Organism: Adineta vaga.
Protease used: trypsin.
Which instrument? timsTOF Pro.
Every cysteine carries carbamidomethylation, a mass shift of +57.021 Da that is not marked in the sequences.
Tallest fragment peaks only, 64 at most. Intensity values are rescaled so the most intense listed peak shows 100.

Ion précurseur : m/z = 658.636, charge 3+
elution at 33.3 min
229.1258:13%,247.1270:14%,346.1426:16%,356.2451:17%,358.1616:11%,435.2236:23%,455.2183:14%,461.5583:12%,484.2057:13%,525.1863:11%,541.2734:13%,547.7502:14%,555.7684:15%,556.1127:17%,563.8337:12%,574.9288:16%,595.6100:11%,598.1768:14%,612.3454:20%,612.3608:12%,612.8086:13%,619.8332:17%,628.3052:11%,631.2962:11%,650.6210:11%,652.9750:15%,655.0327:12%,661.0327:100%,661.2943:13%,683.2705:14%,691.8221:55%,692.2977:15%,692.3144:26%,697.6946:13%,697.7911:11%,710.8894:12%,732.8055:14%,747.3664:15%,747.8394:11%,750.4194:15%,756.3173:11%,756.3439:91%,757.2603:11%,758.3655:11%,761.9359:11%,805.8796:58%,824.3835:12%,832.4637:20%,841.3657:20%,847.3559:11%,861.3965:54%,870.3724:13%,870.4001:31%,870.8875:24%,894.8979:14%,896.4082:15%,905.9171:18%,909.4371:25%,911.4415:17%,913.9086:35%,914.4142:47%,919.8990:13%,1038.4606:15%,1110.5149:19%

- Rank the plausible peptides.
  FSEVECLAECHQHLSK (99%)

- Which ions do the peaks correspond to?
  y5 = 612.35, y7 = 909.44, y7^2 = 455.22, y8 = 1038.46, y11^2 = 691.82, y12^2 = 756.34, y13^2 = 805.88, y14^2 = 870.40, y15^2 = 913.91, b14^2 = 870.89, y12-NH3^2 = 747.84, y14-H2O^2 = 861.40, b3-H2O = 346.14, b7-H2O = 847.36, int EVE = 358.16, y15^2 iso1 = 914.41